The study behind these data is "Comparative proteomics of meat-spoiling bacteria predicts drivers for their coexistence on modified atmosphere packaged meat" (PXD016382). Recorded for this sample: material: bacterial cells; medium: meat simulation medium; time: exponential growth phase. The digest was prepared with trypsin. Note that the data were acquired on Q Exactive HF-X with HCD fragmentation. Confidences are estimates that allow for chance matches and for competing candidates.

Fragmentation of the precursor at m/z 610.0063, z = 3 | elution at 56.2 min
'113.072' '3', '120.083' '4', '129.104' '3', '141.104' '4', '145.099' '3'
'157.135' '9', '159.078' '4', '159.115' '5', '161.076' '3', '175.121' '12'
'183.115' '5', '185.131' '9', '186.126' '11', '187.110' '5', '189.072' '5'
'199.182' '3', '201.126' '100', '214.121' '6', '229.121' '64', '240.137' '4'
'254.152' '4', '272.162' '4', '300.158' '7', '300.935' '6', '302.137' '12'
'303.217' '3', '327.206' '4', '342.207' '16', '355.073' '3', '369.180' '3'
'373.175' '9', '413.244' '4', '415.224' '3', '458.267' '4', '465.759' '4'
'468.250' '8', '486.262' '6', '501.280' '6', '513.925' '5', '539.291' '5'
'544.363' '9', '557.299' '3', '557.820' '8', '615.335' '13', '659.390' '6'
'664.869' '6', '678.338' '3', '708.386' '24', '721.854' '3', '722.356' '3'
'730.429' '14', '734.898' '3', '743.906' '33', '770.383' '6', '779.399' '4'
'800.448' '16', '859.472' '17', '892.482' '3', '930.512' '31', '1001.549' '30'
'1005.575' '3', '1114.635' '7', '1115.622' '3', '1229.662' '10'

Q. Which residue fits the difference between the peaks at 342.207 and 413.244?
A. The peaks are 71.037 apart, matching alanine (A) with residue mass 71.037.

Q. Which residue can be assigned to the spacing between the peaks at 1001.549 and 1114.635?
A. The step is 113.086; leucine or isoleucine (L/I) has residue mass 113.084 and matches it.

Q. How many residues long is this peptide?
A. Length: 17 residues.

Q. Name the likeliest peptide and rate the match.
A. DLLASVDLAAEADQLKR (99%)

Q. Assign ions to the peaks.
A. 175.121 (y1+ +R); 303.217 (y2+ +K); 544.363 (y4+ +QL); 659.390 (y5+ +D); 730.429 (y6+ +A); 859.472 (y7+ +E); 930.512 (y8+ +A); 465.759 (y8++); 1001.549 (y9+ +A); 501.280 (y9++); 1114.635 (y10+ +L); 557.820 (y10++); 1229.662 (y11+ +D); 615.335 (y11++); 664.869 (y12++ +V); 708.386 (y13++ +S); 743.906 (y14++ +A); 800.448 (y15++ +L); 229.121 (b2+ +DL); 342.207 (b3+ +L); 413.244 (b4+ +A); 734.898 (y14-H2O++); 201.126 (a2+); 157.135 (int(LA-CO)); 159.078 (int(AS)); 159.115 (int(SV-CO)); 185.131 (int(LA)); 187.110 (int(SV)); 254.152 (int(LAS-H2O)); 272.162 (int(LAS)); 300.158 (int(DLA)); 302.137 (int(SVD)); 373.175 (int(ASVD)); 415.224 (int(SVDL))